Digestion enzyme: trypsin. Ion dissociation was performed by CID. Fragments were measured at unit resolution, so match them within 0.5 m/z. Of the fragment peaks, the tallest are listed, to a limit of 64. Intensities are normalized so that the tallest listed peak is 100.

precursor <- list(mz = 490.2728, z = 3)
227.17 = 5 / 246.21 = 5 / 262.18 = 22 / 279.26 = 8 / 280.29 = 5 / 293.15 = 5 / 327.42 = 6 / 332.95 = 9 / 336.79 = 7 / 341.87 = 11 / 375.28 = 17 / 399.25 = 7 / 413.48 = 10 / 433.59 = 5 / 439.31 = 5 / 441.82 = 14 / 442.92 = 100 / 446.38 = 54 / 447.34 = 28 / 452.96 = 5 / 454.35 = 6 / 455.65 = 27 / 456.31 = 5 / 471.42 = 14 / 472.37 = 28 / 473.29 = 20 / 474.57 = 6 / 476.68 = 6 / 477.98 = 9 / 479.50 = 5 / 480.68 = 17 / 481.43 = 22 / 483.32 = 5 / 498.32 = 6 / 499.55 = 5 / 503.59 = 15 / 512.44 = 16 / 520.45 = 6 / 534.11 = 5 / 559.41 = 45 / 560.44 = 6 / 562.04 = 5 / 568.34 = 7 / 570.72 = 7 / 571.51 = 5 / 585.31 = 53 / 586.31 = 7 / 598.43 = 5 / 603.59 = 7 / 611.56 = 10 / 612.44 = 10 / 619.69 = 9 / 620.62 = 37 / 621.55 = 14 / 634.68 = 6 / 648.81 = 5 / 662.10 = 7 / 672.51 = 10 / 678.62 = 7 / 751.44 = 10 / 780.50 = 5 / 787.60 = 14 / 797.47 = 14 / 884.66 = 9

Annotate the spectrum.
y2 (246.21); b7-H2O++ (332.95); y6++ (336.79); b7++ (341.87); y3 (375.28); b8++ (399.25); y8++ (442.92); y4 (446.38); b5-H2O (454.35); y13+++ (471.42); b5 (472.37); b10-H2O++ (503.59); b10++ (512.44); y5 (559.41); y5 isotope (560.44); b6-NH3 (568.34); b6 or y11++ (585.31); b12++ (612.44); b13++ (662.10); y6 (672.51); y7 (787.60); b8 (797.47); y8 (884.66)

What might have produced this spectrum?
GDKGNLPDILAEVK (confidence 0.99)

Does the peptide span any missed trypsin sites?
No cut occurred after K3, so the count is 1.